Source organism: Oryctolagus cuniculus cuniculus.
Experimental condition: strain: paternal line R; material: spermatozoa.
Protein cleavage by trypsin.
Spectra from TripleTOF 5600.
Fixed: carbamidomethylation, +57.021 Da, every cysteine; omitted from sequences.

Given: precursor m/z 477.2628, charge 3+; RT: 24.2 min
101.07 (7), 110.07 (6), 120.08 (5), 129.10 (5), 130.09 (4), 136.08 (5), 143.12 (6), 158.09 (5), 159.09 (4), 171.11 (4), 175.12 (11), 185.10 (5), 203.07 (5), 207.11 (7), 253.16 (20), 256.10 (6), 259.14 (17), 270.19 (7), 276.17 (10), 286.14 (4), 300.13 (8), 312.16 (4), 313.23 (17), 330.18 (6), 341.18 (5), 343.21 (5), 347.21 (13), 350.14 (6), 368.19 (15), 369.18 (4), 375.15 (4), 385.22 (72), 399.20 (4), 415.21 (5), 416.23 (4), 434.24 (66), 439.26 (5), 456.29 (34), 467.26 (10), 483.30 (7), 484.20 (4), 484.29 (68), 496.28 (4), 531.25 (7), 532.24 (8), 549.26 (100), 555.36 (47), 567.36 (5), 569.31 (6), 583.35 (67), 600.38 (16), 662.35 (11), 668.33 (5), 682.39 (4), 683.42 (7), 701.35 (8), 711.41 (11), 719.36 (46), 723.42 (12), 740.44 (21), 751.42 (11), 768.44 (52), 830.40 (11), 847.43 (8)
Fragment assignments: y1+ = 175.12, y2+ = 276.17, y3+ = 347.21, y4+ = 434.24, y5+ = 549.26, y6+ = 662.35, y7+ = 719.36, y8+ = 847.43, b2+ = 270.19, b3+ = 385.22, b4+ = 484.29, b5+ = 583.35, b6+ = 711.41, b7+ = 768.44, y1-NH3+ = 158.09, y2-NH3+ = 259.14, y3-NH3+ = 330.18, y4-H2O+ = 416.23, y5-H2O+ = 531.25, y5-NH3+ = 532.24, y7-H2O+ = 701.35, y8-NH3+ = 830.40, y8-H2O++ = 415.21, b2-NH3+ = 253.16, b3-NH3+ = 368.19, b4-NH3+ = 467.26, b7-NH3+ = 751.42, b11-NH3++ = 569.31, a4+ = 456.29, a5+ = 555.36, a6+ = 683.42, a7+ = 740.44, internal GL = 171.11, internal DS = 203.07, internal DSAT = 375.15
Peptide candidates:
- IRDVVQGLDSATR (near certain, 99%)
Mods: none; Chemical formula: C59H104N20O21; Calculated monoisotopic mass: 1428.7685 Da; Precursor mass error: -1.3 ppm; Matched intensity: 82%; Bonds covered: 11 of 12; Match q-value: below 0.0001; Organism: Oryctolagus cuniculus; Order not fixed by the main ion series: I1-R2